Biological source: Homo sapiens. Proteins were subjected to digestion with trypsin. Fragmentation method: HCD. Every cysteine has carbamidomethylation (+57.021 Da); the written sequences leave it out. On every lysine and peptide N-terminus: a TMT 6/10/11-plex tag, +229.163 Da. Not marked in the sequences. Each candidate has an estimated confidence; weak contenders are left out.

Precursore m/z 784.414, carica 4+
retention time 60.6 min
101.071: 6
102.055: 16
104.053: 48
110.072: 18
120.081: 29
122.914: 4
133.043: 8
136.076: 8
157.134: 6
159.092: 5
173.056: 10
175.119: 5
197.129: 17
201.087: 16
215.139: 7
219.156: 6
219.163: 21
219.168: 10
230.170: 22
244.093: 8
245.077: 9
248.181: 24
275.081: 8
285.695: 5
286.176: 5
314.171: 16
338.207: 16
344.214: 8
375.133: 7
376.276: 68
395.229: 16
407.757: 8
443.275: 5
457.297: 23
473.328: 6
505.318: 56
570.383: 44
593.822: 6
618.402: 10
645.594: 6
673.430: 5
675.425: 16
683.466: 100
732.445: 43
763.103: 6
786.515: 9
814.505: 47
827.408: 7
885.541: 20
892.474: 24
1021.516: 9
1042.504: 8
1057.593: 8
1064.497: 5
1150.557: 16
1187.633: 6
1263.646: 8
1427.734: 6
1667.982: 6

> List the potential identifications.
NILIMAGDEASTIAEIIEECGGLEK [0.99]

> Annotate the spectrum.
  102.055 imm(E)
  104.053 imm(M)
  133.043 imm(C(cam))
  173.056 internal GD
  197.129 internal TI-H2O
  201.087 internal EA
  215.139 internal TI
  230.170 cleaved tag
  244.093 internal AGD
  245.077 internal DE
  275.081 internal CGG
  286.176 internal TIA
  314.171 internal IAE
  344.214 b(1)+
  375.133 internal MAGD
  376.276 y(1)+
  457.297 b(2)+
  505.318 y(2)+
  570.383 b(3)+
  618.402 y(3)+
  675.425 y(4)+
  683.466 b(4)+
  732.445 y(5)+
  786.515 a(5)+
  814.505 b(5)+
  885.541 b(6)+
  892.474 y(6)+
  1021.516 y(7)+
  1057.593 b(8)+
  1150.557 y(8)+
  1263.646 y(9)+
  1427.734 b(12)-H2O+

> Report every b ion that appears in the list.
b1, b2, b3, b4, b5, b6 and b8.